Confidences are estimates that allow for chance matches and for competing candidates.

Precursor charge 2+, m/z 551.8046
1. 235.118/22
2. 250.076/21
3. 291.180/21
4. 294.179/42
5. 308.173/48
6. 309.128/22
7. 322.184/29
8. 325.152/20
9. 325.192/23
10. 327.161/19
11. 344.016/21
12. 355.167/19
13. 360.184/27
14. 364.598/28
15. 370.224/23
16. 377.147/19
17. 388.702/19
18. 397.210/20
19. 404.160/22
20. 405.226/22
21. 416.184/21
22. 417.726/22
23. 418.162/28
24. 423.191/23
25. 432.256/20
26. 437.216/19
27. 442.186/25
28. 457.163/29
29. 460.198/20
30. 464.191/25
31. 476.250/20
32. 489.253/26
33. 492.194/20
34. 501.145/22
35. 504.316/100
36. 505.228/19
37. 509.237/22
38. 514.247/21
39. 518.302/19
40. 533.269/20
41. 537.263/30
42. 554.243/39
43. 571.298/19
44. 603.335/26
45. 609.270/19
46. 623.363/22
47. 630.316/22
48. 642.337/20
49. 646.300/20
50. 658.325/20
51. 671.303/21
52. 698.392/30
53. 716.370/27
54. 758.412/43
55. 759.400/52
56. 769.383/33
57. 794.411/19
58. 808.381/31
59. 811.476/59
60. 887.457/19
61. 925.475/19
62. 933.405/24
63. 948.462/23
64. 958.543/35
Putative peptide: GSFLGHPIFK (prob. 99%)
Formula: C54H79N13O12; Monoisotopic mass: 1101.5971 Da; Mass error: -2.2 ppm; Share of listed intensity explained: 16%; Backbone bonds with an ion: 5 of 9; Specificity: one end was not made by the enzyme
Annotation:
1. 235.118/22 ?
2. 250.076/21 ?
3. 291.180/21 ?
4. 294.179/42 y2
5. 308.173/48 ?
6. 309.128/22 ?
7. 322.184/29 ?
8. 325.152/20 ?
9. 325.192/23 ?
10. 327.161/19 ?
11. 344.016/21 ?
12. 355.167/19 ?
13. 360.184/27 ?
14. 364.598/28 ?
15. 370.224/23 ?
16. 377.147/19 ?
17. 388.702/19 ?
18. 397.210/20 ?
19. 404.160/22 ?
20. 405.226/22 ?
21. 416.184/21 ?
22. 417.726/22 ?
23. 418.162/28 ?
24. 423.191/23 ?
25. 432.256/20 ?
26. 437.216/19 ?
27. 442.186/25 ?
28. 457.163/29 ?
29. 460.198/20 ?
30. 464.191/25 ?
31. 476.250/20 ?
32. 489.253/26 ?
33. 492.194/20 ?
34. 501.145/22 ?
35. 504.316/100 y4
36. 505.228/19 ?
37. 509.237/22 ?
38. 514.247/21 ?
39. 518.302/19 ?
40. 533.269/20 ?
41. 537.263/30 ?
42. 554.243/39 ?
43. 571.298/19 ?
44. 603.335/26 ?
45. 609.270/19 ?
46. 623.363/22 ?
47. 630.316/22 ?
48. 642.337/20 ?
49. 646.300/20 ?
50. 658.325/20 ?
51. 671.303/21 ?
52. 698.392/30 y6
53. 716.370/27 ?
54. 758.412/43 ?
55. 759.400/52 ?
56. 769.383/33 ?
57. 794.411/19 ?
58. 808.381/31 ?
59. 811.476/59 y7
60. 887.457/19 ?
61. 925.475/19 ?
62. 933.405/24 ?
63. 948.462/23 ?
64. 958.543/35 y8

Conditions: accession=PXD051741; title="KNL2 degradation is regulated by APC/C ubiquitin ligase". Sample organism: Arabidopsis thaliana. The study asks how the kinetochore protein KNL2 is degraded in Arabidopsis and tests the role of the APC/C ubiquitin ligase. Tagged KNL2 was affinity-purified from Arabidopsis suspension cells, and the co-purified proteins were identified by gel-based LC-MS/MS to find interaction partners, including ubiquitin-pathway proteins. Sample details: extract: IgG bead affinity purification, in-gel tryptic digest. Proteins were subjected to digestion with trypsin. Mass spectrometer: maXis.